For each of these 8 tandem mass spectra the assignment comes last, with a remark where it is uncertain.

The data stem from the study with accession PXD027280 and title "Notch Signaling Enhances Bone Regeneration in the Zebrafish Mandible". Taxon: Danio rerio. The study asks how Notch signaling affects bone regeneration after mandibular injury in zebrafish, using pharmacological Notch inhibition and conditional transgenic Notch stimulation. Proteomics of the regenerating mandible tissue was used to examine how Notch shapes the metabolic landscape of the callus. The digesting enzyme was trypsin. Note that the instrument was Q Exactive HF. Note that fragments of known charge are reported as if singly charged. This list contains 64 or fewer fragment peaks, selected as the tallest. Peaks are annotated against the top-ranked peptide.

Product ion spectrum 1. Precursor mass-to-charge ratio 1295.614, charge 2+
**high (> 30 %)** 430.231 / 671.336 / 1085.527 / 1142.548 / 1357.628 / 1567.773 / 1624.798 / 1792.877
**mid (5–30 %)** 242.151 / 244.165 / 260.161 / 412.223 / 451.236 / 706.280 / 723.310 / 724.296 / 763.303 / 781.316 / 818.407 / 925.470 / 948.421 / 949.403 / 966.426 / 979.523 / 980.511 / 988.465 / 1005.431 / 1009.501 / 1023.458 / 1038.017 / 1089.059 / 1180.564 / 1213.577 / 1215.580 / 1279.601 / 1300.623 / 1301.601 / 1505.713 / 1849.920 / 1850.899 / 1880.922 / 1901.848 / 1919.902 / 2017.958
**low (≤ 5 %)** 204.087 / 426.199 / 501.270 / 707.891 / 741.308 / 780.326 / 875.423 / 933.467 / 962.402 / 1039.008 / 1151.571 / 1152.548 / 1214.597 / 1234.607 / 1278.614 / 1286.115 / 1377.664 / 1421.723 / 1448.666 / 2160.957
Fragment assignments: y2 (260.16), y4 (430.23), y5 (501.27), y7 (671.34), y8 (818.41), y9 (875.42), y10 (988.47), y11 (1085.53), y12 (1142.55), y13 (1213.58), y14 (1300.62), y15 (1357.63), y17 (1567.77), y18 (1624.80), y20 (1792.88), y21 (1849.92), y21 2+ (925.47), y23 (2017.96), y23 2+ (1009.50), y24 2+ (1038.02), b9 (741.31), b12 (966.43), b13 (1023.46), b17 (1377.66), b18 (1448.67), b19 (1505.71), b23 (1919.90), b26 (2160.96), y2-H2O (242.15), b9-H2O (723.31), b9-NH3 (724.30), b10-H2O (780.33), b10-NH3 (781.32), b12-H2O (948.42), b12-NH3 (949.40), b13-H2O (1005.43), b15-H2O (1215.58), b23-H2O (1901.85)
Putative peptide: GADGNTGPAGPAGPLGSAGPP(ox)GFP(ox)GAP(ox)GP(ox)K
Reliability: medium
Lower-ranked matches: none found
Precursor neutral mass: 2589.213 Da

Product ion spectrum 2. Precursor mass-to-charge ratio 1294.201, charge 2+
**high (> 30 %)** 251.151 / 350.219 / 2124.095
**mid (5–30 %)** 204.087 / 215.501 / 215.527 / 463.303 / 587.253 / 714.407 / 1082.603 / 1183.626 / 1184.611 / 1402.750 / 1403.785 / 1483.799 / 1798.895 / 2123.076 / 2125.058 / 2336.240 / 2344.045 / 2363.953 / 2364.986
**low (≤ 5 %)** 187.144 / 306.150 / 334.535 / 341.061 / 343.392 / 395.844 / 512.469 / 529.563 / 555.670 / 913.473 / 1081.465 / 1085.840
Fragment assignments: b2 (251.15), b3 (350.22), b4 (463.30), b12-H2O (1403.79)
Putative peptide: IHVIWRGLTPTFLFGKLDESEK picked at isotope +1
Reliability: low
Lower-ranked matches: none found
Precursor neutral mass: 2586.387 Da (M+1 peak)

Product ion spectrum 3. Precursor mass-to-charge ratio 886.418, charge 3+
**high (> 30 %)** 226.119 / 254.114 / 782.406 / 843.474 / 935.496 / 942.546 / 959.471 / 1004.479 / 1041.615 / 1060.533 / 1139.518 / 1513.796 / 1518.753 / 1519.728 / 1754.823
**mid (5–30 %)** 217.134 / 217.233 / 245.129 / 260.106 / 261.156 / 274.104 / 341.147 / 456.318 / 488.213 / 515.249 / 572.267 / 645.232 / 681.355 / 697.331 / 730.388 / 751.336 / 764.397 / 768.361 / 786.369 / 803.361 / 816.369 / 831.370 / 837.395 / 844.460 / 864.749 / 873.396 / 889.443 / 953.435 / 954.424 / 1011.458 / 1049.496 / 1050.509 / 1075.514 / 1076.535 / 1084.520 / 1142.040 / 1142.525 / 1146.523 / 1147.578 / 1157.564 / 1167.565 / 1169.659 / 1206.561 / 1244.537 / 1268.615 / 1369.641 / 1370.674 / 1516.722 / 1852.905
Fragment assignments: y8 (953.44), y10 (1167.57), y11 (1268.62), y12 (1369.64), y13 (1516.72), y16 (1852.91), y19 2+ (1084.52), y20 2+ (1142.04), b2 (245.13), b4 (488.21), b7 (803.36), b9 (1011.46), b10 (1139.52), b17 2+ (959.47), y8-CH4SO (889.44), y9-NH3 (1049.50), y19-H2O 2+ (1075.51), b14-H2O 2+ (786.37), a2 (217.13), PQD internal (341.15)
Putative peptide: FPQDSLDAHQFTTTINTM(ox)SDNKK picked at isotope +2
Reliability: high
Lower-ranked matches: none found
Monoisotopic mass: 2654.2282 Da
Precursor neutral mass: 2656.232 Da (M+2 peak)

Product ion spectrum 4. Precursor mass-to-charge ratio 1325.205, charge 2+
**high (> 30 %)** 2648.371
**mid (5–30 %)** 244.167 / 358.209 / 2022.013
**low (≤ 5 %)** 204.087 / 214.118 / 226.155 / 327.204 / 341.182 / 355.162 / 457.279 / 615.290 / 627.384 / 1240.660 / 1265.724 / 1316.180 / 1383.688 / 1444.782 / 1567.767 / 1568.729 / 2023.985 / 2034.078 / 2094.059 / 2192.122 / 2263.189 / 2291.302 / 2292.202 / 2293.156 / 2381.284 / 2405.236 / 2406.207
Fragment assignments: y2 (244.17), y3 (358.21), y4 (457.28), y6 (627.38), y12 (1265.72), y18 (2034.08), b2 (214.12), b3 (327.20), b5 (615.29), b11 (1383.69), b17 (2022.01), b19 (2192.12), b21 (2405.24), y2-H2O (226.16), y3-NH3 (341.18), precursor-NH3 2+ (1316.18)
Putative peptide: VNIQC(cam)PIEC(cam)LRPELLADAVVNPK picked at isotope +1
Reliability: fairly high
Lower-ranked matches: none found
Monoisotopic mass: 2647.3826 Da
Precursor neutral mass: 2648.395 Da (M+1 peak)

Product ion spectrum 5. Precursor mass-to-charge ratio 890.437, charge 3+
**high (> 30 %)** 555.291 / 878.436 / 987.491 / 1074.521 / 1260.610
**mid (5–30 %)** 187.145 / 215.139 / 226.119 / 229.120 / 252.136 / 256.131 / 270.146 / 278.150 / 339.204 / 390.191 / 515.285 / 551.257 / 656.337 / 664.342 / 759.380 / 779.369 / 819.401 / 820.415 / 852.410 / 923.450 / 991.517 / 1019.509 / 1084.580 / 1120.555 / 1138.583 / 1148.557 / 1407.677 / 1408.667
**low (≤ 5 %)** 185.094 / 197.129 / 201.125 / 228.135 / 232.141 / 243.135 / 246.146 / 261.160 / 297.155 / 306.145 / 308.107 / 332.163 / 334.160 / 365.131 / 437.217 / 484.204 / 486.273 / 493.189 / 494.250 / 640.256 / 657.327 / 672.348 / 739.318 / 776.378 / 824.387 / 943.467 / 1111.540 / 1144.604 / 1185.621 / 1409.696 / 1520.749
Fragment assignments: y2 (232.14), y5 (555.29), y5 2+ (278.15), y6 (656.34), y7 (819.40), y9 (987.49), y9 2+ (494.25), y10 (1074.52), y11 (1260.61), y12 (1407.68), y13 (1520.75), b2 (308.11), b3 (365.13), b5 (640.26), b6 (739.32), b7 (852.41), b8 (923.45), b10 (1148.56), SP internal (185.09), PQ internal (226.12), QV internal (228.14), SPA internal (256.13), IF internal (261.16), APQ internal (297.16), PAY internal (332.16), PQI internal (339.20), PQIF internal (486.27), C(cam)GFQ internal (493.19), PQIFW internal (672.35), PQIFWS internal (759.38)
Putative peptide: FC(cam)GFQVLAPQIFWSPAYTPPEGR picked at isotope +1
Reliability: fairly high
Lower-ranked matches: FC(cam)GFQVLAPQ(deam)IFWSPAYTPPEGR - very low
Monoisotopic mass: 2667.2944 Da
Precursor neutral mass: 2668.289 Da (M+1 peak)

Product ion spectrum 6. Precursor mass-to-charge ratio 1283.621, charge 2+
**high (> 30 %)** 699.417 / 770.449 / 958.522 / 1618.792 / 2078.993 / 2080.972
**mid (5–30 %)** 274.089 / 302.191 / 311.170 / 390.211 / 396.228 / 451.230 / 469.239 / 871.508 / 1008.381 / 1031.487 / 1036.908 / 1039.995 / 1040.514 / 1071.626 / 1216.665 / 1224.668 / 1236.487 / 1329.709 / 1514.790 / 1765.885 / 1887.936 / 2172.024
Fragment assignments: y3 (390.21), y6 (699.42), y7 (770.45), y8 (871.51), y9 (958.52), y10 (1071.63), y12 (1329.71), y15 (1618.79), y16 (1765.89), y19 (2078.99), y19 2+ (1040.00), y19-NH3 2+ (1031.49), b3-H2O (311.17), b5-H2O (469.24)
Putative peptide: NTISAPDTFSSDEEISTAPLVTNR picked at isotope +1
Reliability: fairly high
Lower-ranked matches: none found
Monoisotopic mass: 2564.2242 Da
Precursor neutral mass: 2565.227 Da (M+1 peak)

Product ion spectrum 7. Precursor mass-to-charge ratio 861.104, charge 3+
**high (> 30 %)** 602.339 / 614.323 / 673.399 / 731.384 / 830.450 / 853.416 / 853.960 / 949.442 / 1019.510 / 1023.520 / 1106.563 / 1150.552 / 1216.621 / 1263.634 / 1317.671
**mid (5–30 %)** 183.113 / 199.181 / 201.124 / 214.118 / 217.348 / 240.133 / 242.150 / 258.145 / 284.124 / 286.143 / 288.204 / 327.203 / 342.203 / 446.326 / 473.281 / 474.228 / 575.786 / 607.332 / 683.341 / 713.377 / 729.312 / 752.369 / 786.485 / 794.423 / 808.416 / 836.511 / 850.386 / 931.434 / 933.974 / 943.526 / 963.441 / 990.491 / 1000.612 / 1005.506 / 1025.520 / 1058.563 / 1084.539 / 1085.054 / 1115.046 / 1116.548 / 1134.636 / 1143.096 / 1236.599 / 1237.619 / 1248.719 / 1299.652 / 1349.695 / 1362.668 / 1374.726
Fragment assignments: y2 (288.20), y4 (602.34), y5 (731.38), y6 (830.45), y7 (943.53), y8 (1058.56), y10 (1216.62), y11 (1317.67), b2 (242.15), b9 (1019.51), b10 (1150.55), b10 2+ (575.79), b11 (1263.63), y5-H2O (713.38), y11-H2O (1299.65), LVE internal (342.20)
Putative peptide: LQVEHPVSEMITGTDLVEWQLR picked at isotope +1
Reliability: fairly high
Lower-ranked matches: none found
Monoisotopic mass: 2579.3054 Da
Precursor neutral mass: 2580.290 Da (M+1 peak)

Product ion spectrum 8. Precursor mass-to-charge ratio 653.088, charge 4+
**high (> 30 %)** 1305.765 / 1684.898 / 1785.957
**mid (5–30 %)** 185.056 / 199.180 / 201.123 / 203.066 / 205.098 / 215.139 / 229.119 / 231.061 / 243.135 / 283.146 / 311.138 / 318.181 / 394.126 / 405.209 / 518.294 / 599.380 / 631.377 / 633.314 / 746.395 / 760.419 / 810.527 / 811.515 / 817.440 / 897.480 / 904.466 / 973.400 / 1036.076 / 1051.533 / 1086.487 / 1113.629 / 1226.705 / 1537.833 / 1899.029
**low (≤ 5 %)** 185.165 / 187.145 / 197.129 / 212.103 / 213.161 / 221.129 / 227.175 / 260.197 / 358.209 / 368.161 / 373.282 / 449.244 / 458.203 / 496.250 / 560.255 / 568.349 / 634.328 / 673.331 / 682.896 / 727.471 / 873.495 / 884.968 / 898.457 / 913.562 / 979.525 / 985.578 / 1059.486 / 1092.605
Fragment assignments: y2 (260.20), y3 (373.28), y3 2+ (187.15), y5 (599.38), y6 (727.47), y7 (913.56), y9 (1113.63), y10 (1226.71), y13 (1537.83), y14 (1684.90), y15 (1785.96), y16 (1899.03), b2 (231.06), b3 (394.13), y13-H2O 2+ (760.42), y15-NH3 2+ (884.97), a2 (203.07), IT-H2O internal (197.13), LI-CO internal (199.18), FG internal (205.10), IT internal (215.14), LI internal (227.18), IQ(deam) internal (243.14), YF-CO internal (283.15), YF internal (311.14), FGL internal (318.18), YFG internal (368.16)
Putative peptide: DDYFGLITFSSHIQ(deam)AWKPELLK
Reliability: fairly high
Lower-ranked matches: none found
Monoisotopic mass: 2608.3213 Da
Precursor neutral mass: 2608.323 Da